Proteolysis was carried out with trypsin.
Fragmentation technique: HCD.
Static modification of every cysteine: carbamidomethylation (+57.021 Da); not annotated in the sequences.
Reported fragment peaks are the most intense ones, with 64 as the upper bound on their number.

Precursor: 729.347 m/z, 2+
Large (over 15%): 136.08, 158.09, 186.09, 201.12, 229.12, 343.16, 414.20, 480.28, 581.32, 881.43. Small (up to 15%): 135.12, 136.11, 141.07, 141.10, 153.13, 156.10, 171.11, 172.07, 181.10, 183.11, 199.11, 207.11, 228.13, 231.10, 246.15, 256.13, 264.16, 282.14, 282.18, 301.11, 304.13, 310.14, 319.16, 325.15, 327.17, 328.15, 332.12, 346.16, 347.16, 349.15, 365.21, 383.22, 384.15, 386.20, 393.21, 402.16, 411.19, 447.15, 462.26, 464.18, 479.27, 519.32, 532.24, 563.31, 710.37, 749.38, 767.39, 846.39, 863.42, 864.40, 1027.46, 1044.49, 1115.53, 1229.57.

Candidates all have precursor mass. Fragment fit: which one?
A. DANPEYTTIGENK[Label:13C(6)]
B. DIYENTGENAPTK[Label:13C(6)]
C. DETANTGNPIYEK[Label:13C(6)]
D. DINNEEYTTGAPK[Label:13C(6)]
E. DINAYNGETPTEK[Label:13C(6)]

Option: E; peptide: DINAYNGETPTEK[Label:13C(6)].

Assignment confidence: 99%
Peak annotations:
135.12  y1-H2O
136.08  imm(Y)
136.11  y1-NH3
153.13  y1
158.09  internal-NA-CO
171.11  internal-TP-CO
172.07  internal-NG
181.10  internal-TP-H2O
186.09  internal-NA
199.11  internal-TP
201.12  a2
228.13  internal-IN
229.12  b2
231.10  internal-ET
264.16  y2-H2O
282.18  y2
301.11  internal-NGE
310.14  internal-ETP-H2O
325.15  b3-H2O
328.15  internal-ETP
343.16  b3
349.15  internal-NAY
365.21  y3-H2O
383.22  y3
386.20  a4
402.16  internal-NGET
414.20  b4
462.26  y4-H2O
464.18  internal-YNGE
480.28  y4
563.31  y5-H2O
581.32  y5
710.37  y6
749.38  y7-H2O
767.39  y7
863.42  y8-H2O
864.40  y8-NH3
881.43  y8
1027.46  y9-NH3
1044.49  y9
1115.53  y10
1229.57  y11